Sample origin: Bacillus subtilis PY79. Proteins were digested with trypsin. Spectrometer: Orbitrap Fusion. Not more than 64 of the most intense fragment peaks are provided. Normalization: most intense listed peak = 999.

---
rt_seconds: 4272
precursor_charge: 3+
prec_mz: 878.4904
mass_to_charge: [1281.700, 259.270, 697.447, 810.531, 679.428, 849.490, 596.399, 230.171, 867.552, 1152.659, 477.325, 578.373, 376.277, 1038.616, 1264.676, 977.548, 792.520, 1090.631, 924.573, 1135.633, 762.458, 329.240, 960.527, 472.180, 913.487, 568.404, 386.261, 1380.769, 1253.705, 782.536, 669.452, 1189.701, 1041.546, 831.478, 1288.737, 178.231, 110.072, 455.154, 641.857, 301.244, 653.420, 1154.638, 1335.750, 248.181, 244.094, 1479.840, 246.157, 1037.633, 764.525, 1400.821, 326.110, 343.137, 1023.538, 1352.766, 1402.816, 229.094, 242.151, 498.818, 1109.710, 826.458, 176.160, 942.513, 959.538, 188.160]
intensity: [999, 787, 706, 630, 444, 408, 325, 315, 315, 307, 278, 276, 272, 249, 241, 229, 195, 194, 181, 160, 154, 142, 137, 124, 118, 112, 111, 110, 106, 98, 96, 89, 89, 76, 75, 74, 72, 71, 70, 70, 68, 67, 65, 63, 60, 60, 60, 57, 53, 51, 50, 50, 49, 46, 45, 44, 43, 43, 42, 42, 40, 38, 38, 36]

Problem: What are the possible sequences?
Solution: [TMT6plex]-VGPLTIGGNNEVVIQSM[Oxidation]TTTK[TMT6plex], probability 99%

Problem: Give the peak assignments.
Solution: [(229.094, "internal NN"), (230.171, "cleaved tag"), (242.151, "internal IQ"), (244.094, "internal NE"), (301.244, "a(1)+"), (329.240, "b(1)+"), (343.137, "internal GGNN"), (376.277, "y(1)+"), (386.261, "b(2)+"), (477.325, "y(2)+"), (568.404, "a(4)+"), (578.373, "y(3)+"), (596.399, "b(4)+"), (669.452, "a(5)+"), (697.447, "b(5)+"), (762.458, "y(5)-CH4SO+"), (782.536, "a(6)+"), (792.520, "b(6)-H2O+"), (810.531, "b(6)+"), (826.458, "y(5)+"), (849.490, "y(6)-CH4SO+"), (867.552, "b(7)+"), (913.487, "y(6)+"), (924.573, "b(8)+"), (977.548, "y(7)-CH4SO+"), (1023.538, "y(7)-H2O+"), (1038.616, "b(9)+"), (1041.546, "y(7)+"), (1090.631, "y(8)-CH4SO+"), (1135.633, "b(10)-NH3+"), (1152.659, "b(10)+"), (1154.638, "y(8)+"), (1189.701, "y(9)-CH4SO+"), (1253.705, "y(9)+"), (1264.676, "b(11)-NH3+"), (1281.700, "b(11)+"), (1335.750, "y(10)-NH3+"), (1352.766, "y(10)+"), (1380.769, "b(12)+"), (1479.840, "b(13)+")]

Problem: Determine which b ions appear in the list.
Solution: b1, b2, b4, b5, b6, b7, b8, b9, b10, b11, b12 and b13.